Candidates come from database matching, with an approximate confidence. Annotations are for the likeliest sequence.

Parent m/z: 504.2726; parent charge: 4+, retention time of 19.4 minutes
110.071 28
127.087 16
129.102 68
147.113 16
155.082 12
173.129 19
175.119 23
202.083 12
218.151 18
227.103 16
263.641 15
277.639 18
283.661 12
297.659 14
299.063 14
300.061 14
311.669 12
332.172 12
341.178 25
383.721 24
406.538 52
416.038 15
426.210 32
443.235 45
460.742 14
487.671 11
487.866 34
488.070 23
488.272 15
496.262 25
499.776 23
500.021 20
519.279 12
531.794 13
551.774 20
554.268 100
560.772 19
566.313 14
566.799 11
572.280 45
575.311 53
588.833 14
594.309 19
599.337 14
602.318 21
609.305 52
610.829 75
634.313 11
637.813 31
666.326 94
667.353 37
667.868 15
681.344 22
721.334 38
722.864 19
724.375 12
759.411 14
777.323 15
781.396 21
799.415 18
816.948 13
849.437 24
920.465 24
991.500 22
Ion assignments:
666.33: b12 2+
610.83: y10 2+
575.31: y9 2+
110.07: imm(H)
341.18: b6 2+
920.47: b16 2+
175.12: y1
499.78: prec-H2O 4+
681.34: b6
602.32: y10-NH3 2+
500.02: prec-NH3 4+
594.31: b5
488.27: y7 2+
297.66: b5 2+
566.31: y9-H2O 2+
531.79: y8 2+
202.08: b2
332.17: b6-H2O 2+
566.80: y9-NH3 2+
Match: SNVRHSLASSEYPVRRR (confident, 99%)
Precursor error: -0.2 ppm
Cleavages seen: 9 of 16
Protein: Galactokinase (GALK1, P51570)
Organism: Homo sapiens
Neutral mass: 2013.061 Da
Order not shown by the fragments: S1-N2, V3-H5, E11-Y12, P13-R16
Likely interfering peptide: ESRAQLGGPEAAKSDETAAK (4+, m/z 504.76): y1 147.11, y2 218.15, y5 519.28, b5 572.28, y7 721.33, y8 849.44, y10 991.50

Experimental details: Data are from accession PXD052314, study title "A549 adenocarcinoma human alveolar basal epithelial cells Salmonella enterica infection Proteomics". Organisms in this study: Escherichia coli and Homo sapiens. The study asks whether proteasome-derived peptides act as antimicrobial defense peptides and how proteasome composition changes during bacterial infection. A549 lung epithelial cells were infected with Salmonella enterica for 1 or 4 hours in triplicate and analysed by whole-cell shotgun proteomics, peptidomics of proteasome-derived peptides (MAPP) and proteasome pull-down proteomics. Experimental condition: strain: A549; material: cells. The peptides went into the measurement without being digested by a protease. MS/MS on Orbitrap Exploris 480, fragmentation by HCD.